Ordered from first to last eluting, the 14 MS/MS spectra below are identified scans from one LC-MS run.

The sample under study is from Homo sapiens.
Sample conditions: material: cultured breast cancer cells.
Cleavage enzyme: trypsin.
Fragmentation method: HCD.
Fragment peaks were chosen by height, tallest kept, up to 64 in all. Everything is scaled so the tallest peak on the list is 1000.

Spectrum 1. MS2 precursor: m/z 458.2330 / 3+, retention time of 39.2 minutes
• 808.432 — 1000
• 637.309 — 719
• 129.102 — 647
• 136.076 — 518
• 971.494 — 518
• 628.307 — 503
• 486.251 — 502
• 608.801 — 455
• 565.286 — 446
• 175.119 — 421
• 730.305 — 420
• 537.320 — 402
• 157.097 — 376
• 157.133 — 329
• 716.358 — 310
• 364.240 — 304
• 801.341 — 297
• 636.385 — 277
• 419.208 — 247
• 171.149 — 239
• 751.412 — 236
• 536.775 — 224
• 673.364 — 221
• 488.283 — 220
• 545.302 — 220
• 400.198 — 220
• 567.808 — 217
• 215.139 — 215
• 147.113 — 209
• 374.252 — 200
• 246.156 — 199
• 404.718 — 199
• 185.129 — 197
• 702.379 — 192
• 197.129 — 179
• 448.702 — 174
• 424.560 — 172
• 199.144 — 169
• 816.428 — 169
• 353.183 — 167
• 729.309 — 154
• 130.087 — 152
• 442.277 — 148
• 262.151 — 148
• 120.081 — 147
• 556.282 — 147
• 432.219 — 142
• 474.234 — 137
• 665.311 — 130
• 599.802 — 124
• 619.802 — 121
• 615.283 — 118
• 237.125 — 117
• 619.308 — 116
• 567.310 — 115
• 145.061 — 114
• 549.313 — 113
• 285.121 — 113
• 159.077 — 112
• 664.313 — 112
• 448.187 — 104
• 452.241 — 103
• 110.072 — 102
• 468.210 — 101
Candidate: VGSGTYGDVYKAR (99%)
Assignments:
ion	m/z
y1	175.119
y2	246.156
y3	374.252
y4	537.320
y5	636.385
y6	751.412
y7	808.432
y7++	404.718
y8	971.494
y8++	486.251
y9++	536.775
y10++	565.286
y11++	608.801
y12++	637.309
b2	157.097
y10-H2O++	556.282
y12-H2O++	628.307
a2	129.102
internal GS	145.061
internal GT	159.077
imm Y	136.076

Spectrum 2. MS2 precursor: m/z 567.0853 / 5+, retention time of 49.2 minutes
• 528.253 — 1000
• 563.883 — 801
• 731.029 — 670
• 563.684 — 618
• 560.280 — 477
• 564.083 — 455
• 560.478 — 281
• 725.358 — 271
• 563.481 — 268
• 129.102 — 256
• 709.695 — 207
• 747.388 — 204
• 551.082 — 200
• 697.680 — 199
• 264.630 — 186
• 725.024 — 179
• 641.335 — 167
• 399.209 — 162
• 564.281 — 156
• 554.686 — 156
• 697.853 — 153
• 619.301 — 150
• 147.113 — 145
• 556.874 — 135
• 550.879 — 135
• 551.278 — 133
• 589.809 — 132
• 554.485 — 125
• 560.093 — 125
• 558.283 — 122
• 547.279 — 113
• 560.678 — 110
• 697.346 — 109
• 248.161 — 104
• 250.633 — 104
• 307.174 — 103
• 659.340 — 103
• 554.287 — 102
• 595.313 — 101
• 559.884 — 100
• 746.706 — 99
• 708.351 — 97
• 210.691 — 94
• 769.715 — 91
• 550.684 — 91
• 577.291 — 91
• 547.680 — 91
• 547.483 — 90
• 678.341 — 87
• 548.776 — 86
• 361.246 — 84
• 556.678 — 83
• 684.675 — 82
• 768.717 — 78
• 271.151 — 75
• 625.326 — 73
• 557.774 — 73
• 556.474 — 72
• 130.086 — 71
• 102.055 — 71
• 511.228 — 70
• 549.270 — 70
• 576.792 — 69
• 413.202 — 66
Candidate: NRQEITDKDHTVSRLEEANSM(ox)LTK (99%)
Assignments:
ion	m/z
y1	147.113
y2	248.161
y3	361.246
y5	595.313
y12++	697.853
y13++	747.388
y18+++	697.346
y19+++	731.029
y20+++	768.717
b2	271.151
b3	399.209
b4	528.253
b4++	264.630
b5	641.335
b10++	619.301
b10+++	413.202
b17+++	684.675
b18+++	708.351
y1-H2O	129.102
y1-NH3	130.086
b4-NH3	511.228
b6-NH3	725.358
prec-CH4SO^5	554.287
prec-H2O^5	563.481
prec-NH3^5	563.684
imm E	102.055
prec-CH4SO^5 13C	554.485
prec-CH4SO^5 13C2	554.686
prec-NH3^5 13C	563.883
prec-NH3^5 13C2	564.083
prec-NH3^5 13C3	564.281
y18+++ 13C	697.680

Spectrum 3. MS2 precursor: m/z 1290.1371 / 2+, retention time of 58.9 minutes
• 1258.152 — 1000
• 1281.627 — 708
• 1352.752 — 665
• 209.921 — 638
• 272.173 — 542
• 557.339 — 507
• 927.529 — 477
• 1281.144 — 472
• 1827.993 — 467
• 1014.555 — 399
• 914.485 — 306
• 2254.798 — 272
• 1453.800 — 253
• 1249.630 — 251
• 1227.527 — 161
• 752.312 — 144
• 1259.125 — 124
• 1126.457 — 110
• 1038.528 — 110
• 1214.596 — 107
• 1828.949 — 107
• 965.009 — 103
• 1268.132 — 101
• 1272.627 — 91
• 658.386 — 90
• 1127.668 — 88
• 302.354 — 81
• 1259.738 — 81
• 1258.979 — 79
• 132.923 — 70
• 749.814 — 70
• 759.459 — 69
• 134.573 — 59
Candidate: SSSLEM(ox)TPYNTPQLSPATTPANKK (90%)
Assignments:
ion	m/z
y5	557.339
y6	658.386
y9	927.529
y10	1014.555
y13	1352.752
y14	1453.800
y17++	914.485
y18++	965.009
y19++	1038.528
b7	752.312
b10	1126.457
b11	1227.527
prec-H2O++	1281.144
prec-NH3++	1281.627

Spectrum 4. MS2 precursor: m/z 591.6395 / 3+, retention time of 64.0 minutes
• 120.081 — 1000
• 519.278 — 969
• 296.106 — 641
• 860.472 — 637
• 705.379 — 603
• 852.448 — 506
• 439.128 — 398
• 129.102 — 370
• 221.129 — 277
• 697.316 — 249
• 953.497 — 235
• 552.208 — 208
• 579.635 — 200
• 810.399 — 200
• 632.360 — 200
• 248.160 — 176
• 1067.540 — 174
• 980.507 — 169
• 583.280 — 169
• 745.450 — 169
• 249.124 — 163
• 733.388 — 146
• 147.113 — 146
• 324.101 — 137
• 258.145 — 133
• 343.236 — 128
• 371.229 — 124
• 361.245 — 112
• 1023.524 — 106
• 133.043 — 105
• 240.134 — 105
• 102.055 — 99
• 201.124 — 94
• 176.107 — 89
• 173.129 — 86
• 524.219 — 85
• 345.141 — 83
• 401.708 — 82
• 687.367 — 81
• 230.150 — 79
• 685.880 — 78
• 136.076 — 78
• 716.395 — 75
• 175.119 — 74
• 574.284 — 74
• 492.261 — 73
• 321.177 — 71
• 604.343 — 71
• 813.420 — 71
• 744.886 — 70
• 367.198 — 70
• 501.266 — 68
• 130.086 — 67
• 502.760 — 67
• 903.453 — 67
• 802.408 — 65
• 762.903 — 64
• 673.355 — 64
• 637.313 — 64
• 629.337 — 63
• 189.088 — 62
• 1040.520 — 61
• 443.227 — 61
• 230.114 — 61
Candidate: FTKLNESTFDTQITK (99%)
Assignments:
ion	m/z
y1	147.113
y2	248.160
y3	361.245
y6	705.379
y7	852.448
y8	953.497
y9	1040.520
y13++	762.903
y14++	813.420
b2	249.124
b5	604.343
b6	733.388
b6++	367.198
y1-H2O	129.102
y1-NH3	130.086
y2-H2O	230.150
y3-H2O	343.236
y6-H2O	687.367
b7-H2O	802.408
b7-H2O++	401.708
b8-H2O	903.453
b10-H2O++	583.280
a2	221.129
internal DTQ	345.141
imm E	102.055
imm F	120.081
Probable second peptide in the scan: C(cam)YDLIPTSSK (2+), giving y3 321.177, b2 324.101, b3 439.128, y5 519.278, y6 632.360, y7 745.450, y8 860.472

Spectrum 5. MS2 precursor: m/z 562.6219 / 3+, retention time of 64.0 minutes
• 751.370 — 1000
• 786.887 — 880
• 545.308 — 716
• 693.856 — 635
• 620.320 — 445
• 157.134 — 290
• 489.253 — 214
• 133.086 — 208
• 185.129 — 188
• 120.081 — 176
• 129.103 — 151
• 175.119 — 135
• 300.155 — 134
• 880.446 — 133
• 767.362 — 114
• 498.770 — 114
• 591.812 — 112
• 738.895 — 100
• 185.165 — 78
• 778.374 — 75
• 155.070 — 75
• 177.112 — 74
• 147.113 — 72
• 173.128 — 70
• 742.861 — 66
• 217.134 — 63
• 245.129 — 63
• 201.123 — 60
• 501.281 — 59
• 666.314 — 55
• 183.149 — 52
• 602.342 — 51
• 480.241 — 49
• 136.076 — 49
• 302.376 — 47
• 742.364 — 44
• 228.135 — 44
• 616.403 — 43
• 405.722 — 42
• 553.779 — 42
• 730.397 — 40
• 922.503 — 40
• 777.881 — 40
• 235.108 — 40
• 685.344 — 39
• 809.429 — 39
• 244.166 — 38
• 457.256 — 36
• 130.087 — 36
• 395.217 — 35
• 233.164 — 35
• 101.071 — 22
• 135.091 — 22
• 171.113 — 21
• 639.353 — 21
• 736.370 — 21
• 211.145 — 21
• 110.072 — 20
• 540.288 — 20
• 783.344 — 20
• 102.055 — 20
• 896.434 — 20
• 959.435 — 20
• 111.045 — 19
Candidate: IADFGWSVHAPSSRR (99%)
Assignments:
ion	m/z
y1	175.119
y5	602.342
y7++	405.722
y9++	498.770
y10++	591.812
y11++	620.320
y12++	693.856
y13++	751.370
y14++	786.887
b2	185.129
b3	300.155
y12-NH3++	685.344
y13-H2O++	742.364
y13-NH3++	742.861
y14-H2O++	777.881
y14-NH3++	778.374
a2	157.134
imm H	110.072
imm F	120.081

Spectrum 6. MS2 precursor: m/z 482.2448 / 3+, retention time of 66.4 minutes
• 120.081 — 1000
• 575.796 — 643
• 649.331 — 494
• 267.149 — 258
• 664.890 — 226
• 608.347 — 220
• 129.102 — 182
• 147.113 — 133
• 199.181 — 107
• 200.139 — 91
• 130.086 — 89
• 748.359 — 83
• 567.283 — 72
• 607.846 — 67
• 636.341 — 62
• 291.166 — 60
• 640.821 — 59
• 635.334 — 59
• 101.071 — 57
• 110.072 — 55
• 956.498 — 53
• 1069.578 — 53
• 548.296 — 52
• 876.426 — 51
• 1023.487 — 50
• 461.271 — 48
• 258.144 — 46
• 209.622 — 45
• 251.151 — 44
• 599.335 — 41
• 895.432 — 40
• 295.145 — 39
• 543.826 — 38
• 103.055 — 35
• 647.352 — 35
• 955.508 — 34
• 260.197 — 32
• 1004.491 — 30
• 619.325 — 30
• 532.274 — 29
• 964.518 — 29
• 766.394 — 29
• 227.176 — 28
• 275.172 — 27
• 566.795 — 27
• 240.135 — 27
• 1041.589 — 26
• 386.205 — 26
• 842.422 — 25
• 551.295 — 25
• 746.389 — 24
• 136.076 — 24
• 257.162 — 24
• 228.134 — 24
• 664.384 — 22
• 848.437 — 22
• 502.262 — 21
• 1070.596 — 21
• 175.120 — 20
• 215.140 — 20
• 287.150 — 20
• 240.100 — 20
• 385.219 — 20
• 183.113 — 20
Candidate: FFFRVSEEQQK (99%)
Assignments:
ion	m/z
y1	147.113
y2	275.172
y4	532.274
y8++	502.262
y9++	575.796
y10++	649.331
b2	295.145
y1-H2O	129.102
y1-NH3	130.086
y2-H2O	257.162
y2-NH3	258.144
y3-H2O	385.219
y3-NH3	386.205
y9-H2O++	566.795
y9-NH3++	567.283
y10-NH3++	640.821
a2	267.149
imm Q	101.071
imm F	120.081

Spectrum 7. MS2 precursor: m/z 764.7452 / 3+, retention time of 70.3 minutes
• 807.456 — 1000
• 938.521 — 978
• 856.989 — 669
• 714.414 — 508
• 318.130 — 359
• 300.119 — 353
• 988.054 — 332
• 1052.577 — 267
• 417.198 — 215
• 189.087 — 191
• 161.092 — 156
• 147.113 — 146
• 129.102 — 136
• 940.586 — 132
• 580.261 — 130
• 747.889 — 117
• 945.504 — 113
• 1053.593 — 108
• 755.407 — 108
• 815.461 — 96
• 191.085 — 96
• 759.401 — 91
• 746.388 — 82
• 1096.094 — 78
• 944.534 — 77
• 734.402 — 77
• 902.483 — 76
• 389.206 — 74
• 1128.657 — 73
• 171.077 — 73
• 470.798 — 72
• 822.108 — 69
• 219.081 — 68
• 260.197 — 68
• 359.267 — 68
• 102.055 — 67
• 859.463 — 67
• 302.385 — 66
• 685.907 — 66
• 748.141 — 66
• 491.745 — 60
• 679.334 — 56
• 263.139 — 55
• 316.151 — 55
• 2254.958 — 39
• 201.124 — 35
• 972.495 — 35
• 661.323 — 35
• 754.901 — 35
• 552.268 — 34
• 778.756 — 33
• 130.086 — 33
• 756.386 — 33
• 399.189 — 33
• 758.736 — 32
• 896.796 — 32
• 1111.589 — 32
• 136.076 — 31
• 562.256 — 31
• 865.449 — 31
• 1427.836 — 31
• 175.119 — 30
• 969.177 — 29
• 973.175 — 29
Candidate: TSEVYVWGGGKSTPQKLDVIK (99%)
Assignments:
ion	m/z
y1	147.113
y2	260.197
y3	359.267
y8	940.586
y8++	470.798
y10	1128.657
y13++	685.907
y14	1427.836
y14++	714.414
y15++	807.456
y16++	856.989
y17++	938.521
y18++	988.054
y19++	1052.577
y20++	1096.094
b2	189.087
b3	318.130
b4	417.198
b5	580.261
b6	679.334
y1-H2O	129.102
y1-NH3	130.086
b2-H2O	171.077
b3-H2O	300.119
b4-H2O	399.189
b5-H2O	562.256
b6-H2O	661.323
a2	161.092
a4	389.206
a5	552.268
prec-H2O+++	758.736
internal VY	263.139
internal SEV	316.151
imm E	102.055
imm Y	136.076

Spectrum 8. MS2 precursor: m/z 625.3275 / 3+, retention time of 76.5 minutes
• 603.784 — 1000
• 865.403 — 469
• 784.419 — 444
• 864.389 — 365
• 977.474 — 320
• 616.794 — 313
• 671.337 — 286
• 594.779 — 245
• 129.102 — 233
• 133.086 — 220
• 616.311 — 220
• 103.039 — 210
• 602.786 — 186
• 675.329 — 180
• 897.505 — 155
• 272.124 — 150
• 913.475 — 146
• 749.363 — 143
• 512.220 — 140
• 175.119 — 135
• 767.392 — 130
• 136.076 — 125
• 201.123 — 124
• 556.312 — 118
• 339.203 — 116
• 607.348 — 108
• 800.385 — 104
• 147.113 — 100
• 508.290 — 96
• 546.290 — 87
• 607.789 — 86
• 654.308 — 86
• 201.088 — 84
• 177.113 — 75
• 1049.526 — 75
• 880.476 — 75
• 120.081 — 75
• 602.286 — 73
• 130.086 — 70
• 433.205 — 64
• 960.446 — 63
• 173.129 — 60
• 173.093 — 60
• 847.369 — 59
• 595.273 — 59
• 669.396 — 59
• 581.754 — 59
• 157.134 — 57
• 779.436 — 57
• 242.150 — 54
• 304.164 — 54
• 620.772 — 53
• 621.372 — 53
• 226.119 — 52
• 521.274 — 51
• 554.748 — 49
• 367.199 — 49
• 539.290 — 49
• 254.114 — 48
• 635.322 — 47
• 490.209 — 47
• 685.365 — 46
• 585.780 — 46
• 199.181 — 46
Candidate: DLKAENLLLDNNM(ox)NIK (99%)
Assignments:
ion	m/z
y1	147.113
y4	521.274
y5	635.322
y6	749.363
y7	864.389
y8	977.474
b6	671.337
b7	784.419
b8	897.505
y1-H2O	129.102
y1-NH3	130.086
y6-CH4SO	685.365
y7-CH4SO	800.385
y7-NH3	847.369
y8-CH4SO	913.475
y8-NH3	960.446
b3-H2O	339.203
b6-NH3	654.308
b7-NH3	767.392
b8-NH3	880.476
a2	201.123

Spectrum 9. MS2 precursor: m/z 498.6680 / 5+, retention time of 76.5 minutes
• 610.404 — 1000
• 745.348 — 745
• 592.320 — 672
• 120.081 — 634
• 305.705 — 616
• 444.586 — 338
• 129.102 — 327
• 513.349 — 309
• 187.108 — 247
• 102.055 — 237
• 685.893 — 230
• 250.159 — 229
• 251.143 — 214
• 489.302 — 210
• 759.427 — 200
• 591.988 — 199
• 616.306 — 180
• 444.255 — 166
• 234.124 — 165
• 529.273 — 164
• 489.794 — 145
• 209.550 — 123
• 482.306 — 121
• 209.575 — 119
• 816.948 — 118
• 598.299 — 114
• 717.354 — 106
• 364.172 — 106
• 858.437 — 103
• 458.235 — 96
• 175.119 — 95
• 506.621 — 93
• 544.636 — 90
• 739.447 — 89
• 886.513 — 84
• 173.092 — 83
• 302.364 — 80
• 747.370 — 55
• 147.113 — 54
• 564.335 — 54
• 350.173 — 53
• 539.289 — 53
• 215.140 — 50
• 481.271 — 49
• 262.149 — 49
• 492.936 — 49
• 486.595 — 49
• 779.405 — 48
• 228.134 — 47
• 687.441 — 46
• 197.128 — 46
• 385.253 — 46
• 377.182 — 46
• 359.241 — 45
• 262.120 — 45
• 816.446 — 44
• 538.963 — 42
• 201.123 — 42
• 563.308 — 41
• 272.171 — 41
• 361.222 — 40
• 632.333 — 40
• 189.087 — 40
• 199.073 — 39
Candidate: AERTASEINFDKLQFEPPLRK (99%)
Assignments:
ion	m/z
y1	147.113
y4	513.349
y5	610.404
y5++	305.705
y6	739.447
y7	886.513
y9++	564.335
y11++	685.893
y12++	759.427
y12+++	506.621
y13++	816.446
y13+++	544.636
b4	458.235
b5	529.273
b6	616.306
b7	745.348
b8	858.437
y1-H2O	129.102
y6-H2O++	361.222
b6-H2O	598.299
b7-H2O++	364.172
a2	173.092
a7	717.354
internal IN	228.134
internal NF-CO	234.124
internal NF	262.120
imm E	102.055
imm F	120.081

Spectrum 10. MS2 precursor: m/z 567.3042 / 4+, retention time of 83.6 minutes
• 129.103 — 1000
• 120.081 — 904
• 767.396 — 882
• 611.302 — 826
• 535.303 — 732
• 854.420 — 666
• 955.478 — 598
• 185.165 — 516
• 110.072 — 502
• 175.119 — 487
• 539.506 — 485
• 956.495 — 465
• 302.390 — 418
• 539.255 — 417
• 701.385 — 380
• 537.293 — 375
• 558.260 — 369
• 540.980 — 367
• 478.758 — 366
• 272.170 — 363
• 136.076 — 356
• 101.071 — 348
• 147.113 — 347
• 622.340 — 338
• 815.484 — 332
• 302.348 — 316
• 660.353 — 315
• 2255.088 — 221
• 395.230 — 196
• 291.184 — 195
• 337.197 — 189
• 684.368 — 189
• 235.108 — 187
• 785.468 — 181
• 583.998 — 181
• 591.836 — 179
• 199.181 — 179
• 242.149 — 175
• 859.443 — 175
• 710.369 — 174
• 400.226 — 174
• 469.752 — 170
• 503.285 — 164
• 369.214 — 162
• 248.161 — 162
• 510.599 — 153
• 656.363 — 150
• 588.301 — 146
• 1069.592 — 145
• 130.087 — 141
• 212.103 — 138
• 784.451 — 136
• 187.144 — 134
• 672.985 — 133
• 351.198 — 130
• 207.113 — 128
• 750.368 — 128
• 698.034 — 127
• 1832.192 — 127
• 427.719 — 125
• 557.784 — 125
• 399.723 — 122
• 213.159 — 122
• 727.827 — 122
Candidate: KKESDLPSAILQTSGVSEFTK as its M+1 isotope (85%) / something else (15%)
Assignments:
ion	m/z
y1	147.113
y2	248.161
y3	395.230
y5	611.302
y6	710.369
y7	767.396
y8	854.420
y8++	427.719
y9	955.478
b2++	129.103
b5	588.301
b6	701.385
b6++	351.198
b7++	399.723
b9	956.495
b9++	478.758
b10	1069.592
b10++	535.303
b11++	591.836
y1-NH3	130.087
y7-NH3	750.368
b3-NH3	369.214
b6-NH3	684.368
b9-H2O++	469.752
internal LQ	242.149
imm Q	101.071
imm F	120.081
b7++ 13C	400.226

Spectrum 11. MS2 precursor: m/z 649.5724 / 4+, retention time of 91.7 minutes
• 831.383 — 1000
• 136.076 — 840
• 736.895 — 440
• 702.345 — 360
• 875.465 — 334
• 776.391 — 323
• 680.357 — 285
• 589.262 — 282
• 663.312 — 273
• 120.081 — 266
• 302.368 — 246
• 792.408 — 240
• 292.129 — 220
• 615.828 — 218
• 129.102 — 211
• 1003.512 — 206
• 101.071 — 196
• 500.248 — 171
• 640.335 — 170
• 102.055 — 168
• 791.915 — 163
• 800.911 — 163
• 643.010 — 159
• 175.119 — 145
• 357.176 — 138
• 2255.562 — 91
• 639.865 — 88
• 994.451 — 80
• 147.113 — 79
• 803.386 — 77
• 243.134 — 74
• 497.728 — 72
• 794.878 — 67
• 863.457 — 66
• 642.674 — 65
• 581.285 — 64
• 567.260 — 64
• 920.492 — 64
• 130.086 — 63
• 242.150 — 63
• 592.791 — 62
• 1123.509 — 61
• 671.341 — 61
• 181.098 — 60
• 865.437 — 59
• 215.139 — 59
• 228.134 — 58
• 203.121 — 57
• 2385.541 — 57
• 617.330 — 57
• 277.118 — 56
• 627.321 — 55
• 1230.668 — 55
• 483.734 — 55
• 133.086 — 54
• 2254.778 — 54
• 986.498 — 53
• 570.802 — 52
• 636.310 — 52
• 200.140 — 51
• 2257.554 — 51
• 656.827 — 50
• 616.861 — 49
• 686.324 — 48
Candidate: TERSDLEYQLENIQVLYSHEK as its M+1 isotope (85%) / something else (15%)
Assignments:
ion	m/z
y1	147.113
y4	500.248
y5	663.312
y6	776.391
y7	875.465
y8	1003.512
y10	1230.668
y10++	615.828
y11++	680.357
y12++	736.895
y13++	800.911
b5	589.262
b6	702.345
b7	831.383
b8	994.451
b8++	497.728
y1-H2O	129.102
y1-NH3	130.086
y8-NH3	986.498
y11-H2O++	671.341
y13-H2O++	791.915
y13-NH3++	792.408
a7	803.386
prec+++	865.437
internal NI-CO	200.140
internal LE-CO	215.139
internal NI	228.134
internal QL	242.150
internal LE	243.134
internal YQ	292.129
internal LEN	357.176
imm Q	101.071
imm E	102.055
imm Y	136.076

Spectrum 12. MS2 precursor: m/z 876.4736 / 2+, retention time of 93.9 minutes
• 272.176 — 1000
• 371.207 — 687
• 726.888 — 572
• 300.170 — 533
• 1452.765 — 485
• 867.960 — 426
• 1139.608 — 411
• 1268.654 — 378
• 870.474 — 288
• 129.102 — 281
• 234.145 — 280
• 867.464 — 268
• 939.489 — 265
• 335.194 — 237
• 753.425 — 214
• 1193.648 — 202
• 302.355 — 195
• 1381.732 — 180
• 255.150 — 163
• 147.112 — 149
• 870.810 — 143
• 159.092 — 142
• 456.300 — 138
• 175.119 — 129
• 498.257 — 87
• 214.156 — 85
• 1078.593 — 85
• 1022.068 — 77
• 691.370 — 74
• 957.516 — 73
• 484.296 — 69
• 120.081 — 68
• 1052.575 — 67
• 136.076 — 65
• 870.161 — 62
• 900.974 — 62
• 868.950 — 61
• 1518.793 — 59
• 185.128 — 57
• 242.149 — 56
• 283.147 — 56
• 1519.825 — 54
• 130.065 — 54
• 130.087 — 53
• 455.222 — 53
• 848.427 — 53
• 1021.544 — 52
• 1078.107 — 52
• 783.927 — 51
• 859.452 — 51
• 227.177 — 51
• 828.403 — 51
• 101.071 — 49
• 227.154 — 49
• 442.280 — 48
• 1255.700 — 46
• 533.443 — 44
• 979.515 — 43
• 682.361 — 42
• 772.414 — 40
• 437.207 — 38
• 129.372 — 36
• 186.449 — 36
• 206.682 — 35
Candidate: WIAIESLADRVYTSK (99%)
Assignments:
ion	m/z
y1	147.112
y2	234.145
y3	335.194
y4	498.257
y6	753.425
y8	939.489
y9	1052.575
y10	1139.608
y11	1268.654
y12	1381.732
y12++	691.370
y13	1452.765
y13++	726.888
b2	300.170
b3	371.207
b4	484.296
b13	1518.793
y1-H2O	129.102
y1-NH3	130.087
b6-H2O	682.361
a2	272.176
a4	456.300
prec-H2O++	867.464
prec-NH3++	867.960
internal IA	185.128
imm Y	136.076
imm W	159.092

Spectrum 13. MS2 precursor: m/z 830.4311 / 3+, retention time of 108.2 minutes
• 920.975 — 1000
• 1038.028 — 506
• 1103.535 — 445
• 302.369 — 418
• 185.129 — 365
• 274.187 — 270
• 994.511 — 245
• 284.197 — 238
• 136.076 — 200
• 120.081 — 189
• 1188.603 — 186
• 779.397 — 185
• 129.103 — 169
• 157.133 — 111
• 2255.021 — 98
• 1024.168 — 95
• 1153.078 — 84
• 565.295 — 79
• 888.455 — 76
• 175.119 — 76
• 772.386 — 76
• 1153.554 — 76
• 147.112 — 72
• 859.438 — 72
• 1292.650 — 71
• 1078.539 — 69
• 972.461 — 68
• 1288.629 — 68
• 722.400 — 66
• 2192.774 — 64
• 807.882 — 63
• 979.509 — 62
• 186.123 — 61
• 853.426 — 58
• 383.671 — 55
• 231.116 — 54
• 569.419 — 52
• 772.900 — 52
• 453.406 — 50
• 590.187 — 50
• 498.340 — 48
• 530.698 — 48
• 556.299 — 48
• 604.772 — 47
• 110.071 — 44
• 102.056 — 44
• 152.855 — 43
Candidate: IAVMSFPAEGVESALKNNIEDVR (90%)
Assignments:
ion	m/z
y1	175.119
y2	274.187
y7	859.438
y17++	920.975
y18++	994.511
y19++	1038.028
y20++	1103.535
y21++	1153.078
y22++	1188.603
b2	185.129
b3	284.197
a2	157.133
internal VM	231.116
imm E	102.056
imm F	120.081

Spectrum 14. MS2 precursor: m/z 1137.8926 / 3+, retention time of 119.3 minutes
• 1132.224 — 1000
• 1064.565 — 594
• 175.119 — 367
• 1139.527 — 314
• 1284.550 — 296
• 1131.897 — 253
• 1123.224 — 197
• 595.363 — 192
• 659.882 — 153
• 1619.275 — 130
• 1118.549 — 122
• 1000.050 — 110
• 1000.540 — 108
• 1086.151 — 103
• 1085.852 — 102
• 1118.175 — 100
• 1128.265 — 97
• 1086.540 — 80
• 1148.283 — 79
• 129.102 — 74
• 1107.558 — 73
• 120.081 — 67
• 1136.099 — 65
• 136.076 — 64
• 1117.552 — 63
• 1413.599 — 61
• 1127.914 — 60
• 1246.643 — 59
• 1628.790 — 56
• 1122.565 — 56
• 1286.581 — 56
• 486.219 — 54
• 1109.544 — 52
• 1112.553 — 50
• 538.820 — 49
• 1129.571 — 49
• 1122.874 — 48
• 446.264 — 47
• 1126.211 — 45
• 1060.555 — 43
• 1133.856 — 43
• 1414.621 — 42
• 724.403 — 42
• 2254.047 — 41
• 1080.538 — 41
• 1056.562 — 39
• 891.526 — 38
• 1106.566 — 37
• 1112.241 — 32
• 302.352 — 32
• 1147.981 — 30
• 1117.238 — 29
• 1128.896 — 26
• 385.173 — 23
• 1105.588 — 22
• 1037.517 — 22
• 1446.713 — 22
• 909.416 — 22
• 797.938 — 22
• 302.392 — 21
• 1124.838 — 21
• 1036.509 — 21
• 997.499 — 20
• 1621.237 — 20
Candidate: (ac)-ASTTTC(cam)TRFTDEYQLFEELGKGAFSVVRR (90%)
Assignments:
ion	m/z
y1	175.119
y8	891.526
y8++	446.264
y10++	538.820
y11++	595.363
y12++	659.882
y13++	724.403
y14++	797.938
y17++	1000.050
y18++	1064.565
y26+++	1037.517
b11	1284.550
b12	1413.599
b15++	909.416
b28++	1619.275
b4-H2O	385.173
b5-H2O	486.219
prec-H2O+++	1131.897
prec-NH3+++	1132.224
imm F	120.081
imm Y	136.076